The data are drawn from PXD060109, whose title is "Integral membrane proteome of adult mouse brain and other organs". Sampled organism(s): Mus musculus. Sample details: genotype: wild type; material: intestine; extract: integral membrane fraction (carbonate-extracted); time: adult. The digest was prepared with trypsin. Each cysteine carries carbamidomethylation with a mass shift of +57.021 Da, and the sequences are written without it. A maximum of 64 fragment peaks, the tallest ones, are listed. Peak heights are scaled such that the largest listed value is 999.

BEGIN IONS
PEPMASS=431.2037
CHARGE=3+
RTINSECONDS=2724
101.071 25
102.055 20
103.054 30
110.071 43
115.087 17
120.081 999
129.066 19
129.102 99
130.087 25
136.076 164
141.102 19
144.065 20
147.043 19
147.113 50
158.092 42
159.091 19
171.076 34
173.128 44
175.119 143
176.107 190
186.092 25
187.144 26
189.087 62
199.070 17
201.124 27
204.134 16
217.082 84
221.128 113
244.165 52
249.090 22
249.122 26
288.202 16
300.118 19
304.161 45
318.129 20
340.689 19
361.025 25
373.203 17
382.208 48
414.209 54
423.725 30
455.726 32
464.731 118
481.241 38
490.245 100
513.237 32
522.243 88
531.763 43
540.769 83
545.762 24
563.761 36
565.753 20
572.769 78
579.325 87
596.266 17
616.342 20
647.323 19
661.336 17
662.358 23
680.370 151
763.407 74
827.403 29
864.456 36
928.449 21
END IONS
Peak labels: 120.081 imm. F, 680.370 y5, 175.119 y1, 464.731 y7++, 221.128 a2, 490.245 y8-CH4SO++, 522.243 y8++, 579.325 y4, 217.082 int. TD, 540.769 y9-CH4SO++, 572.769 y9++, 763.407 y6-CH4SO, 189.087 int. TD-CO, 414.209 y6++, 382.208 y6-CH4SO++, 304.161 y2, 158.092 y1-NH3, 563.761 y9-H2O++, 864.456 y7-CH4SO, 455.726 y7-H2O++, 513.237 y8-H2O++, 827.403 y6, 249.122 b2, 662.358 y5-H2O, 249.090 int. TM(ox), 928.449 y7, 318.129 int. TDT, 102.055 imm. E, 340.689 y5++, 300.118 int. TDT-H2O, 199.070 int. TD-H2O
Ranking:
1. FTDTM(ox)TFKER, probability 0.99
Molecular formula: C56H86N14O19S | Intensity explained: 69% | From protein: UDP-glucuronosyltransferase 1A7 (Ugt1a7, Q6ZQM8) | Protein positions: 198-207 | Observed mass: 1290.589 Da | Residues the ladder does not order: F7-K8